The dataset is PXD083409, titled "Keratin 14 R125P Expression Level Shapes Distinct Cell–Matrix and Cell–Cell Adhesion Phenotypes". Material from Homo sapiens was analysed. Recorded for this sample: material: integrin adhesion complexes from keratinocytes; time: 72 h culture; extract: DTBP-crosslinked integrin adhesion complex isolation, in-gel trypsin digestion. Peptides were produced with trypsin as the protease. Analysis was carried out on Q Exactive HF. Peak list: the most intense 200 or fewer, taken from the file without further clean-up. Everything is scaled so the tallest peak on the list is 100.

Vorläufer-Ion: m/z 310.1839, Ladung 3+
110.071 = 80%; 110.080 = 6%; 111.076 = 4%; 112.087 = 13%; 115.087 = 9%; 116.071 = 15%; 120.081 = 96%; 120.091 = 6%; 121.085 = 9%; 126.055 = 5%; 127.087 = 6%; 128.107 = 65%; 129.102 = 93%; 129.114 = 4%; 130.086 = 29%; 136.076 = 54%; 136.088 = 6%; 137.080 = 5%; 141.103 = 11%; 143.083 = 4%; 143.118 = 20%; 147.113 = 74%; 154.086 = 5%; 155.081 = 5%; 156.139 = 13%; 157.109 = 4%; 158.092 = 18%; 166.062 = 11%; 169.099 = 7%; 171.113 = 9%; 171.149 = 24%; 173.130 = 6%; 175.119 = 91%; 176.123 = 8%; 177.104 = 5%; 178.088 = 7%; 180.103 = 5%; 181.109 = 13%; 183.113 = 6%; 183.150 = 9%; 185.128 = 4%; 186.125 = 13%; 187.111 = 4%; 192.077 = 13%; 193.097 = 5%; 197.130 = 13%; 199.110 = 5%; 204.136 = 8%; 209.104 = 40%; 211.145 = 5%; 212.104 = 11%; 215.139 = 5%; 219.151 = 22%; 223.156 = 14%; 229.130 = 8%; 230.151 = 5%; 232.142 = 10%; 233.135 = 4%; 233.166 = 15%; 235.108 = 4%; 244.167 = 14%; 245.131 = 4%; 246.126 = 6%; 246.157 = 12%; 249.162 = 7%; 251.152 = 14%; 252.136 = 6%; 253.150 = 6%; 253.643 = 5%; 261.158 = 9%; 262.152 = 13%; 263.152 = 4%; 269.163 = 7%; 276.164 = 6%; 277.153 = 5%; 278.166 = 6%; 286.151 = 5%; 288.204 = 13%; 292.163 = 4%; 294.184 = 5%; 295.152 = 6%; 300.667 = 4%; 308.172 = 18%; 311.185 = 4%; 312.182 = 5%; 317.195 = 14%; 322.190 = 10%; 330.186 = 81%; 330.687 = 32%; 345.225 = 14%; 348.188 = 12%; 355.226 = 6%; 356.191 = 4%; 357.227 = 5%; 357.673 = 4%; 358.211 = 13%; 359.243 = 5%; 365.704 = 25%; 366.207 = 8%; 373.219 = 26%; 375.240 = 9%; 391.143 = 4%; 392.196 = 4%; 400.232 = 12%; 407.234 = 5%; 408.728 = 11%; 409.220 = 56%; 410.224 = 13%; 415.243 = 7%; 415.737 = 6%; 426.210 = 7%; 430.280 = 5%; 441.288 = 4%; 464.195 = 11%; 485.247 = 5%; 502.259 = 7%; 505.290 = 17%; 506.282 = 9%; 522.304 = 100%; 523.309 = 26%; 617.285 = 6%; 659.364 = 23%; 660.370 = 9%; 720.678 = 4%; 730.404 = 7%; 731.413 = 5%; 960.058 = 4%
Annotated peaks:
110.071 H immonium
111.076 H immonium M+1
112.087 R-NH3 immonium
129.114 R immonium
136.076 Y immonium
137.080 Y immonium M+1
157.109 y1-H2O
158.092 y1-NH3
171.149 a2
175.119 y1
176.123 y1 M+1
229.130 y2-NH3
246.157 y2
308.172 VAH internal
322.190 AHL internal
330.186 y5^2+
330.687 y5^2+ M+1
365.704 y6^2+
366.207 y6^2+ M+1
392.196 y3-NH3
409.220 y3
410.224 y3 M+1
415.243 y7^2+
522.304 y4
523.309 y4 M+1
659.364 y5
660.370 y5 M+1
730.404 y6
731.413 y6 M+1
ID: VVAHLYAR
Reliability: 0.99
Elemental formula: C43H69N13O10
Theoretical neutral mass: 927.5290 Da
Precursor error: +0.9 ppm
Matched intensity: 40%
Bonds covered: 7 of 7
Protein match: Tudor-interacting repair regulator protein (NUDT16L1, Q9BRJ7)
Position in protein: 108-115
Order taken from the database: none